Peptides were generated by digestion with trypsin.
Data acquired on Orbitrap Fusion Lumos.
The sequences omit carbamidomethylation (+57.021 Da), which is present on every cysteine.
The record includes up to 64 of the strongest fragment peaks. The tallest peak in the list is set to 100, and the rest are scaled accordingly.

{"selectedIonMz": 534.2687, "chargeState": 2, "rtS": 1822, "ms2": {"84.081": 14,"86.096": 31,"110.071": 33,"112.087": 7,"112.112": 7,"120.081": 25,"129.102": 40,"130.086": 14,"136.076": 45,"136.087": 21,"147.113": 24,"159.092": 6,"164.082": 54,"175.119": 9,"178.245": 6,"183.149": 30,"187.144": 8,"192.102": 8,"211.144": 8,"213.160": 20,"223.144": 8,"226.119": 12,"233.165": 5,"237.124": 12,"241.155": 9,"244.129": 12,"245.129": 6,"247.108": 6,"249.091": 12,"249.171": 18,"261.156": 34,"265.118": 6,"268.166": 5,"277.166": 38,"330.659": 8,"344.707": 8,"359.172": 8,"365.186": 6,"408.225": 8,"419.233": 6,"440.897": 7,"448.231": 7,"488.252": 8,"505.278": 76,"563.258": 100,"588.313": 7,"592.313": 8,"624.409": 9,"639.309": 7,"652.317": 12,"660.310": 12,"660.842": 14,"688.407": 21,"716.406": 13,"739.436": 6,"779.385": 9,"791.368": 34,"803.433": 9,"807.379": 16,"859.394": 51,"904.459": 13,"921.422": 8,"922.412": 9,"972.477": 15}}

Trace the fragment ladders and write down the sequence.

Precursor m/z = 534.2687, charge = 2+, neutral mass = 1066.523 Da.

y ladder (C-terminus first), start = water + proton (19.018):
y1 147.113: +128.095 = K
y2 261.156: +114.043 = N
y3 408.225: +147.069 = F
y4 505.278: +97.053 = P
y? 791.368: +286.090 = unidentified residues
y? 904.459: +113.091 = L/I
Intact peptide (MH+) less the final y ion: 163.07 = maybe Y

From the N-terminus, the b series, with one proton (1.007) as its origin:
b1 164.082: +163.075 = maybe Y
b2 277.166: +113.084 = L/I
b4 448.231: +171.065 = a gap that could be G + N
b5 563.258: +115.027 = D
b6 660.310: +97.052 = P
b7 807.379: +147.069 = F
b8 921.422: +114.043 = N
From the last b ion to the whole peptide (MH+ - H2O): 128.10 = K

Putting the steps together: [gap 163.075]L[gap 171.065]DPFNK. This is not a full sequence. L stands for leucine or isoleucine, which have the same mass.

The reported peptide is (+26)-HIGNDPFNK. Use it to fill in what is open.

(+26)-H weighs 163.075, for the gap of 163.075.
GN weighs 171.064, for the gap of 171.065.
Its calculated mass is 1066.520 Da, and the precursor gives 1066.523.

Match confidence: 0.85
Assigned peaks:
imm(K-NH3): 84.081
imm(L/I): 86.096
imm(H): 110.071
imm(F): 120.081
y1-H2O: 129.102
y1-NH3: 130.086
a1: 136.087
y1: 147.113
b1: 164.082
y2-NH3: 244.129
int(PF): 245.129
a2: 249.171
y2: 261.156
b2: 277.166
b6^2: 330.659
int(PFN): 359.172
y3: 408.225
b4: 448.231
y4-NH3: 488.252
y4: 505.278
b5: 563.258
b6: 660.310
a7: 779.385
y7: 791.368
b7: 807.379
y8: 904.459
b8: 921.422